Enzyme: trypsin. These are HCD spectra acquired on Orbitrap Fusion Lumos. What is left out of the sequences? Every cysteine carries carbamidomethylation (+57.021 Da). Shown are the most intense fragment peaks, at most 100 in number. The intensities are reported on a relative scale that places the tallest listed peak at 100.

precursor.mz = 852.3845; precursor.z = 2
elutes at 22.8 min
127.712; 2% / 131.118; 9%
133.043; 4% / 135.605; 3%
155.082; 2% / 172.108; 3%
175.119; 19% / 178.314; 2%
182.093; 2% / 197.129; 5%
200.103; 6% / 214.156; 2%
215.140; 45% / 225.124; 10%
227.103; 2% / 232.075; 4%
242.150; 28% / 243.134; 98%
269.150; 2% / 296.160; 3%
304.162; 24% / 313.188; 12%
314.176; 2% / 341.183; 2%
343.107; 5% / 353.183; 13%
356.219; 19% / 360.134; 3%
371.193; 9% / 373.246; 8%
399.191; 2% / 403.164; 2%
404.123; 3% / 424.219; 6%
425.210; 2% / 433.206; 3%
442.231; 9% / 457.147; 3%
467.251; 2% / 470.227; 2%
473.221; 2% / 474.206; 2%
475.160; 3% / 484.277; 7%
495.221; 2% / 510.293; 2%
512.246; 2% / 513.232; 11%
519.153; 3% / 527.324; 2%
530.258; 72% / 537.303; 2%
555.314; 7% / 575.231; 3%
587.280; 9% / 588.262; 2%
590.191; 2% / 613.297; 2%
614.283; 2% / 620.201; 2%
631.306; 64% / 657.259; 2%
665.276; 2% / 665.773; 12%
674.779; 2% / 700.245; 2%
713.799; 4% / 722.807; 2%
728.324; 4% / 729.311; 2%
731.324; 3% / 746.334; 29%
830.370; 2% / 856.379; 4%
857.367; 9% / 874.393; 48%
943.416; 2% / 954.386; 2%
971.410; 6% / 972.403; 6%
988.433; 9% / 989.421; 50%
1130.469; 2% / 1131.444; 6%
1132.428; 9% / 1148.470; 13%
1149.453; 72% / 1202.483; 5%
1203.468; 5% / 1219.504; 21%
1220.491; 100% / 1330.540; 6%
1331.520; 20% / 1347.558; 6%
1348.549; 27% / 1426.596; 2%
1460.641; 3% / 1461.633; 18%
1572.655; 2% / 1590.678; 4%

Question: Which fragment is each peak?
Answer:
mz,ion
175.119,y1 +R
304.162,y2 +E
433.206,y3 +E
530.258,y4 +P
631.306,y5 +T
746.334,y6 +D
874.393,y7 +Q
989.421,y8 +N[Deamidated]
1149.453,y9 +C
575.231,y9^2
1220.491,y10 +A
1348.549,y11 +Q
674.779,y11^2
1461.633,y12 +L
731.324,y12^2
1590.678,y13 +E
243.134,b2 +IE
356.219,b3 +L
484.277,b4 +Q
555.314,b5 +A
830.370,b7 +CN[Deamidated]
512.246,y4-H2O
513.232,y4-NH3
613.297,y5-H2O
614.283,y5-NH3
728.324,y6-H2O
729.311,y6-NH3
856.379,y7-H2O
857.367,y7-NH3
971.410,y8-H2O
1131.444,y9-H2O
1132.428,y9-NH3
1202.483,y10-H2O
1203.468,y10-NH3
1330.540,y11-H2O
1331.520,y11-NH3
665.773,y11-H2O^2
722.807,y12-NH3^2
1572.655,y13-H2O
225.124,b2-H2O
467.251,b4-NH3
537.303,b5-H2O
215.140,a2
527.324,a5
172.108,int(QA-CO)
200.103,int(QA)
214.156,int(LQ-CO)
227.103,int(PE)
232.075,int(AC)
242.150,int(LQ)
313.188,int(LQA)
353.183,int(ELQ-H2O)
360.134,int(QAC)
371.193,int(ELQ)
404.123,int(CN[Deamidated]Q)
442.231,int(ELQA)
473.221,int(LQAC)
475.160,int(QACN[Deamidated])
519.153,int(CN[Deamidated]QD)
133.043,immonium C(cam)

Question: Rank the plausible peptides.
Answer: IELQACN[Deamidated]QDTPEER
How sure: confident

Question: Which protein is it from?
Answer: Insulin receptor (INSR, P06213), residues 820 to 833.

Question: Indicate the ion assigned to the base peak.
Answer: m/z 1220.491 is labelled y10, which refers to the last 10 residues (ACNQDTPEER), charge 1+.

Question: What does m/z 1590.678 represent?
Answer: The ion y13 gives the peak at m/z 1590.678; it corresponds to the last 13 residues (ELQACNQDTPEER), charge 1+.

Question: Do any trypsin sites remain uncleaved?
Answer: No site was missed.